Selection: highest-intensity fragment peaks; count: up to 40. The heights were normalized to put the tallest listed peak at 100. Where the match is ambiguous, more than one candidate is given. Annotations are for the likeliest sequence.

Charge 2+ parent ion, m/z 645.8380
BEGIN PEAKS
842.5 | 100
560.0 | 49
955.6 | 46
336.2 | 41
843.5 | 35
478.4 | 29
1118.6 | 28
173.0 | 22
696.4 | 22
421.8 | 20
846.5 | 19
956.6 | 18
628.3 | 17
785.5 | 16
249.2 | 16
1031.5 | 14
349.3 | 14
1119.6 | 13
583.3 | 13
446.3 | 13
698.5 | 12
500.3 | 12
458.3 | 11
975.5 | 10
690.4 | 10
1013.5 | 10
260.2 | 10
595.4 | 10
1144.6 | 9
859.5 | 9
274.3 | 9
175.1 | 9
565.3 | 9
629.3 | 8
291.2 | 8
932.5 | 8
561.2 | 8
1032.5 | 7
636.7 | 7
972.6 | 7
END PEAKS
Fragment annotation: 260.2 y2+ +IK | 446.3 y4+ +SV | 698.5 y6+ +HD | 785.5 y7+ +S | 842.5 y8+ +G | 421.8 y8++ | 955.6 y9+ +L | 1118.6 y10+ +Y | 560.0 y10++ | 595.4 y11++ +A | 173.0 b2+ +TA | 336.2 b3+ +Y | 932.5 b9+ | 1031.5 b10+ +V | 1144.6 b11+ +I | 1013.5 b10-H2O+ | 565.3 a6+ | 478.4 y9++ or a5+ | 636.7 prec-H2O++ | 843.5 y8+ isotope | 956.6 y9+ isotope | 1032.5 b10+ isotope | 1119.6 y10+ isotope
First choice: TAYLGSHDSVIK
Assignment confidence: very high, 99%
Not ruled out: none found
Precursor error: -0.1 ppm; Explained intensity: 72%; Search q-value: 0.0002; Neutral mass: 1289.661 Da

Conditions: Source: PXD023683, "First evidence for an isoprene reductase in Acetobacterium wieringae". Sample details: organism: enrichment culture (Acetobacterium wieringae and Comamonas sp.); material: cells; medium: H2/bicarbonate minimal medium; treatment: no isoprene; time: 10 days. The protease here was trypsin. Acquisition: HCD on Orbitrap Fusion Lumos. Fragments were measured at unit resolution, so match them within 0.5 m/z.